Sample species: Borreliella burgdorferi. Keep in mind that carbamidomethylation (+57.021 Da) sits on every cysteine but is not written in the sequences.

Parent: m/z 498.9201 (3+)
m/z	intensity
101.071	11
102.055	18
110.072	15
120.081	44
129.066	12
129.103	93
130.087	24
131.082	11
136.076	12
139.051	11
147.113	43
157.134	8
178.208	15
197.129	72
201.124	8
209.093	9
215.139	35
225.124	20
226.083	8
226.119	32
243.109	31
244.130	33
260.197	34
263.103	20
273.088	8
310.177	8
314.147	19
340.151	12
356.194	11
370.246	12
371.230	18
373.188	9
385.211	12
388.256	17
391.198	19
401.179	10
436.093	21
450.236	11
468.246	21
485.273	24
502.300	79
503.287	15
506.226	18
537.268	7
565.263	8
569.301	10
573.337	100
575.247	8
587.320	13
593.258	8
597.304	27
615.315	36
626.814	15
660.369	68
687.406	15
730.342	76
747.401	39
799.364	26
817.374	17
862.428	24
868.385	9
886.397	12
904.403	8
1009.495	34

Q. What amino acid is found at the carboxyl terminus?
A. K, lysine.

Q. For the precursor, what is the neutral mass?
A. 1493.738 Da, which is the difference m/z − 1.00728 multiplied by 3.

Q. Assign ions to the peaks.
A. {"y(1) +K": 147.113, "y(2) +L": 260.197, "y(3) +Q": 388.256, "y(4) +N": 502.300, "y(5) +A": 573.337, "y(6) +S": 660.369, "y(7) +S": 747.401, "y(8) +N(+0.98)": 862.428, "y(9) +F": 1009.495, "y(10)^2 +K": 569.301, "y(11)^2 +D": 626.814, "y(1)-18": 129.103, "y(1)-17": 130.087, "y(3)-18": 370.246, "y(3)-17": 371.230, "y(4)-17": 485.273, "b(2)-18": 225.124, "b(3)-18": 340.151, "b(4)-18": 468.246, "b(5)-18": 615.315, "b(6)-18": 730.342, "b(7)-18": 817.374, "b(8)-18": 904.403, "a(1)": 102.055, "a(2)": 215.139, "NQ internal": 243.109, "DK internal": 244.130, "FN(+0.98) internal": 263.103, "ANQ internal": 314.147, "NQL internal": 356.194, "DKF internal": 391.198, "SANQ internal": 401.179, "DKFN(+0.98) internal": 506.226, "imm Q": 101.071, "imm F": 120.081}

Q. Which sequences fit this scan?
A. ELDKFN(+0.98)SSANQLK
Confidence: 99%

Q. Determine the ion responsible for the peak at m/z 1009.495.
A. The ion y(9) accounts for m/z 1009.495: the last 9 residues (FNSSANQLK), charge 1+.

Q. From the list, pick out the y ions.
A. y1, y2, y3, y4, y5, y6, y7, y8, y9, y10 and y11.

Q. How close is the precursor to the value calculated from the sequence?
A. Compared with the calculated m/z (498.9193), the error amounts to +1.5 ppm.

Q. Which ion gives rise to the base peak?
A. The signal at m/z 573.337 is annotated y(5): the last 5 residues (ANQLK), charge 1+.